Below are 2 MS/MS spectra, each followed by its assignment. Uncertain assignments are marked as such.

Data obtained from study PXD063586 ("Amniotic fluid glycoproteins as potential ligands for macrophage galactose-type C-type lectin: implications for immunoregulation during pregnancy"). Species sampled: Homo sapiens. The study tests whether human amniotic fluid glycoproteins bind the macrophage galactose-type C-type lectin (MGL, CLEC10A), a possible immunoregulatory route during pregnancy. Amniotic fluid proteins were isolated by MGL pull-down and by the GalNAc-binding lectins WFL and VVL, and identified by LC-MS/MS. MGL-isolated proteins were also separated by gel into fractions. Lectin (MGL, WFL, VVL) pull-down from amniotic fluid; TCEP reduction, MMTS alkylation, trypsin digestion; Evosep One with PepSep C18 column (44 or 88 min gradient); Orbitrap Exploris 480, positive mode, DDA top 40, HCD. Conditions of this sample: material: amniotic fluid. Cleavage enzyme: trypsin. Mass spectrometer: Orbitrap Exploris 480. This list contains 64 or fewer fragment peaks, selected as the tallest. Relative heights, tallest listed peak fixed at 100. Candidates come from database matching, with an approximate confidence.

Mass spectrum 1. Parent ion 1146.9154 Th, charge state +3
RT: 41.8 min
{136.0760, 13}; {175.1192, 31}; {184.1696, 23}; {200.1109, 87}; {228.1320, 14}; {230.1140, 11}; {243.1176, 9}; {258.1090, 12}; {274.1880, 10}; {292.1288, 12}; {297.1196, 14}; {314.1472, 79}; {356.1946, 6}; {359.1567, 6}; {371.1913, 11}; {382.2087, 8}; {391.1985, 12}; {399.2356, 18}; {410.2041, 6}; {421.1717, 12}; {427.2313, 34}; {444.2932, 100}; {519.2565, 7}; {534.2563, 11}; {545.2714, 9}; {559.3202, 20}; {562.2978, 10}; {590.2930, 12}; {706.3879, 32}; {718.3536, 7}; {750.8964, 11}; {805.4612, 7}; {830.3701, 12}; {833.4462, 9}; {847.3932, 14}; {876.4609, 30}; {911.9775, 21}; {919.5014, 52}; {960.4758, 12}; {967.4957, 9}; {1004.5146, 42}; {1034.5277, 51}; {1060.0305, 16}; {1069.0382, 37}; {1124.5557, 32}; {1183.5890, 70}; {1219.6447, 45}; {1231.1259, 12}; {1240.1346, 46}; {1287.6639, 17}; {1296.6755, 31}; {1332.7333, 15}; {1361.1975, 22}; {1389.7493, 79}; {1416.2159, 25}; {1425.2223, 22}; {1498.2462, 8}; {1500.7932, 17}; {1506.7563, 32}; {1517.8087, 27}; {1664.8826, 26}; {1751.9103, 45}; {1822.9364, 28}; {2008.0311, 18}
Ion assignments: Imm-Y 136.0760; y1+ 175.1192; int(TQ) 230.1140; int(QE) 258.1090; y2+ 274.1880; int(YQ) 292.1288; b3-NH3+ 297.1196; b3+ 314.1472; int(QNL) 356.1946; int(TQE) 359.1567; int(QEL) 371.1913; int(NLY) 391.1985; a4+ 399.2356; b4-NH3+ 410.2041; int(YQE) 421.1717; b4+ 427.2313; y4+ 444.2932; int(QNLY) 519.2565; int(LYQE) 534.2563; y5+ 559.3202; a5+ 562.2978; b5+ 590.2930; y6+ 706.3879; b6+ 718.3536; y13-NH3++ 750.8964; y7+ 805.4612; b7-NH3+ 830.3701; b7+ 847.3932; y15++ 876.4609; y16++ 911.9775; y8+ 919.5014; b8+ 960.4758; y17-NH3++ 967.4957; y18++ 1004.5146; y9+ 1034.5277; y19-H2O++ 1060.0305; y19++ 1069.0382; y20-NH3++ 1124.5557; y21++ 1183.5890; y10+ 1219.6447; y22-H2O++ 1231.1259; y22++ 1240.1346; y23-H2O++ 1287.6639; y23++ 1296.6755; y11+ 1332.7333; y24++ 1361.1975; y12+ 1389.7493; y25-H2O++ 1416.2159; y25++ 1425.2223; y13-NH3+ 1500.7932; y26++ 1506.7563; y13+ 1517.8087; y14+ 1664.8826; y15+ 1751.9103; y16+ 1822.9364; y18+ 2008.0311
Proposed peptide: AQNLYQELLTQEGQASFQGLK[Carbamidomethyl]DNVFDGLVR
Assignment confidence: 0.90
Chemical formula: C151H236N42O50
Monoisotopic mass: 3437.7215 Da
Mass error: +0.8 ppm
Cleavages seen: 24 of 29
Protein match: Apolipoprotein B-100 (APOB, P04114)
Location: 4148-4177
Species: Homo sapiens

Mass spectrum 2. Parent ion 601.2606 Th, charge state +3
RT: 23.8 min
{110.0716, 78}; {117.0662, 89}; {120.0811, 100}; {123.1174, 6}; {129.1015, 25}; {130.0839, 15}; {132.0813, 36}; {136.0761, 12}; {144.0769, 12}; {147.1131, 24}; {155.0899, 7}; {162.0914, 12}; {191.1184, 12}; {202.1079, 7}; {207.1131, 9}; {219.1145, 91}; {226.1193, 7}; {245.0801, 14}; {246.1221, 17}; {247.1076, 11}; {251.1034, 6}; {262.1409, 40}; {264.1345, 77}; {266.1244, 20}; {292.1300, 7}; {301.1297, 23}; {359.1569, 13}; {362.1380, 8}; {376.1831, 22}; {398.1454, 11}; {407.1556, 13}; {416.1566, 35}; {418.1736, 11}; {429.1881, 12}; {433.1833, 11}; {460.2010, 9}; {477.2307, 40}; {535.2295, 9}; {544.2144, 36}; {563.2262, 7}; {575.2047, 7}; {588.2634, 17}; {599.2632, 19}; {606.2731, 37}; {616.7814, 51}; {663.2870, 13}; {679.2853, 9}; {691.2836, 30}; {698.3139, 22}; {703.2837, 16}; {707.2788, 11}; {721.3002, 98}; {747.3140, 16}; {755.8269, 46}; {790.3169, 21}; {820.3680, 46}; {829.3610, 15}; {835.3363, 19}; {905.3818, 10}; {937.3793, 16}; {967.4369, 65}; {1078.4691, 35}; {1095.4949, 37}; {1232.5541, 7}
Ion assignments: Imm-H 110.0716; a1+ 117.0662; Imm-F 120.0811; y1-H2O+ 129.1015; y1-NH3+ 130.0839; Imm-Y 136.0761; y1+ 147.1131; y2+ 262.1409; a2+ 264.1345; int(HQ) 266.1244; b2+ 292.1300; int(YH) 301.1297; y3-NH3+ 359.1569; y3+ 376.1831; b3+ 407.1556; int(DYH) 416.1566; b6++ 418.1736; int(YHQ) 429.1881; y4-NH3+ 460.2010; y4+ 477.2307; int(DYHQ) 544.2144; int(FDYH) 563.2262; y5-H2O+ 588.2634; y5+ 606.2731; y10++ 616.7814; a5+ 679.2853; y11++ 698.3139; y6-H2O+ 703.2837; b5+ 707.2788; y6+ 721.3002; y12-NH3++ 747.3140; y12++ 755.8269; y7+ 820.3680; y13++ 829.3610; b6+ 835.3363; y8+ 967.4369; y9-NH3+ 1078.4691; y9+ 1095.4949; y10+ 1232.5541
Proposed peptide: [Carbamidomethyl]-SFDYHQFVDETNDK
Assignment confidence: 0.80